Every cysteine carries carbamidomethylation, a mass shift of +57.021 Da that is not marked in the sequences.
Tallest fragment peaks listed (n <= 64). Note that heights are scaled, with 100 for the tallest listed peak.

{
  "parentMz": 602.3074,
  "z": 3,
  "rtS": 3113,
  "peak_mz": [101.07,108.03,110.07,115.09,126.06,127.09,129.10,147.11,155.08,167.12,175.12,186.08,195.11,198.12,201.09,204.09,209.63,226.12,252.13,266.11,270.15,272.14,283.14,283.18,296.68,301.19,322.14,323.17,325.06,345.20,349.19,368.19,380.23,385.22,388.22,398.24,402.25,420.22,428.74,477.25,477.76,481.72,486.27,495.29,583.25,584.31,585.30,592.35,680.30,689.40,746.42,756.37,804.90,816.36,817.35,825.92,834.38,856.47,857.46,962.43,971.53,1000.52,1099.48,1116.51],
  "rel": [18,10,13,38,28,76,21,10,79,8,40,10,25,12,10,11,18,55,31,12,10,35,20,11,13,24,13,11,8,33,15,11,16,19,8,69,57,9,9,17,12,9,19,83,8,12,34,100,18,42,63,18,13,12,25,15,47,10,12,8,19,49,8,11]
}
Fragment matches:
| m/z | ion |
|---|---|
| 147.11 | y1+ |
| 301.19 | y3+ |
| 398.24 | y4+ |
| 495.29 | y5+ |
| 592.35 | y6+ |
| 296.68 | y6++ |
| 689.40 | y7+ |
| 345.20 | y7++ |
| 746.42 | y8+ |
| 971.53 | y10+ |
| 486.27 | y10++ |
| 825.92 | y17++ |
| 155.08 | b2+ |
| 252.13 | b3+ |
| 349.19 | b4+ |
| 477.25 | b5+ |
| 834.38 | b9+ |
| 1116.51 | b12+ |
| 129.10 | y1-H2O+ |
| 283.18 | y3-H2O+ |
| 380.23 | y4-H2O+ |
| 857.46 | y9-NH3+ |
| 477.76 | y10-NH3++ |
| 816.36 | b9-H2O+ |
| 817.35 | b9-NH3+ |
| 1099.48 | b12-NH3+ |
| 127.09 | a2+ |
| 167.12 | internal-PP-CO |
| 195.11 | internal-PP |
| 198.12 | internal-PQ-CO |
| 226.12 | internal-PQ |
| 283.14 | internal-PQG |
| 323.17 | internal-PPQ |
| 420.22 | internal-PPPQ |
| 583.25 | internal-PQGGNQ(deam) |
| 101.07 | Imm-Q |
Best hit: GPPPQGGNQ(deam)PQGPPPPPGK - 60% / GPPPQGGN(deam)QPQGPPPPPGK - 35%

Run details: The sample was prepared from Homo sapiens. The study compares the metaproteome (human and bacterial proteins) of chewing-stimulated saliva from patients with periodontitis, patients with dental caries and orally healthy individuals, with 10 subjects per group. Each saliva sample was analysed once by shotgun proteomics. Sample conditions: material: stimulated saliva; extract: LysC and trypsin digest; method: nano-LC C18 reversed phase, Q Exactive HF, top12 DDA HCD. Fragmentation type: HCD.